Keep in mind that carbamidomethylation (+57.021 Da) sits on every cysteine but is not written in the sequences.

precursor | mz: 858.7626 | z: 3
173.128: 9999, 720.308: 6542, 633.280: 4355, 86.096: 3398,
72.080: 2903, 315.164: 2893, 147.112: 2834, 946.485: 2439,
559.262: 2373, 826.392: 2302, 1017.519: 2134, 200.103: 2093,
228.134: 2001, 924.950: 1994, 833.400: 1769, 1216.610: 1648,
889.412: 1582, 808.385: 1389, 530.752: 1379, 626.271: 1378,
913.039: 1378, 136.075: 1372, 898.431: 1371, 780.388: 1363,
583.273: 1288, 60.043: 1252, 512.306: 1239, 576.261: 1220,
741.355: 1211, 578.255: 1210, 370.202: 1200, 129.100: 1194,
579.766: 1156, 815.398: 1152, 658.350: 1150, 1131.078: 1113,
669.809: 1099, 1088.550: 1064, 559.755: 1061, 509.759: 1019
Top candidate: SINPDEAVAYGAAVQAAILSGEGNEK
Chance of being right: 0.90
PTMs: none
Formula: C110H176N30O41
Calculated mass: 2573.2609 Da
Mass error: +2.0 ppm
Intensity explained: 72%
Bonds covered: 12 of 25
Residues whose order the peaks leave open: S1-N3, P4-V8, A9-A13, E22-E25
Peak labels: y1 at 147.112, y5 at 576.261, y6 at 633.280, y7 at 720.308, y8 at 833.400, y9 at 946.485, y10 at 1017.519, y11 at 1088.550, y12 at 1216.610, y13++ at 658.350, b3 at 315.164, b8 at 826.392, y1-H2O at 129.100, y8-H2O at 815.398, b8-H2O at 808.385, a2 at 173.128, int QA at 200.103, int IN at 228.134, int PDEAVA at 583.273, imm(S) at 60.043, imm(V) at 72.080, imm(L/I) at 86.096, imm(Y) at 136.075

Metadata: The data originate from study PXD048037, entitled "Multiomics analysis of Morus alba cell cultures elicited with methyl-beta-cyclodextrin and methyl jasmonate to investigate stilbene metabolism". The sample was obtained from Morus alba. Sample conditions: material: suspension culture cells; extract: total protein, phenol extraction, tryptic digest. Digest: trypsin. Fragmentation: CID; instrument: 6550 iFunnel Q-TOF LC/MS.